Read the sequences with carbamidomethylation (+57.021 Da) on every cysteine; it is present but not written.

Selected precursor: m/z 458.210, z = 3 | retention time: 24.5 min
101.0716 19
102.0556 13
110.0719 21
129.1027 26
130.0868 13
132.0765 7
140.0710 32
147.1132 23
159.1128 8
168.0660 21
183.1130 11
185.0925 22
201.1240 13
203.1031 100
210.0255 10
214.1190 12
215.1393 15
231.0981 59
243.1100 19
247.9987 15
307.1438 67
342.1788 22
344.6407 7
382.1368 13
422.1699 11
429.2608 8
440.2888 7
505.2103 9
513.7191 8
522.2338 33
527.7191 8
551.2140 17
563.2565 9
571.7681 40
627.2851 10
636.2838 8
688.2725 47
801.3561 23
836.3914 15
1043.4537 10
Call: TEVNQIHEDCK (prob. 99%)
Monoisotopic mass: 1371.6089 Da
Bond coverage: 9 of 10
Observed mass: 1371.608 Da
Labelled peaks:
y1	147.1132
y2	307.1438
y3	422.1699
y4	551.2140
y5	688.2725
y5^2	344.6407
y6	801.3561
y8	1043.4537
y8^2	522.2338
y9^2	571.7681
y10^2	636.2838
b2	231.0981
y1-H2O	129.1027
y1-NH3	130.0868
y8-NH3^2	513.7191
y9-NH3^2	563.2565
y10-H2O^2	627.2851
a2	203.1031
int VN	214.1190
int NQ	243.1100
int VNQ	342.1788
int HED	382.1368
imm. Q	101.0716
imm. E	102.0556
imm. H	110.0719

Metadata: The sample was prepared from Mus musculus. Recorded for this sample: material: primary hepatocytes; genotype: liver-specific Cluh knockout. Enzymatic digestion was performed using trypsin. Note that the data were acquired on Q Exactive with HCD fragmentation.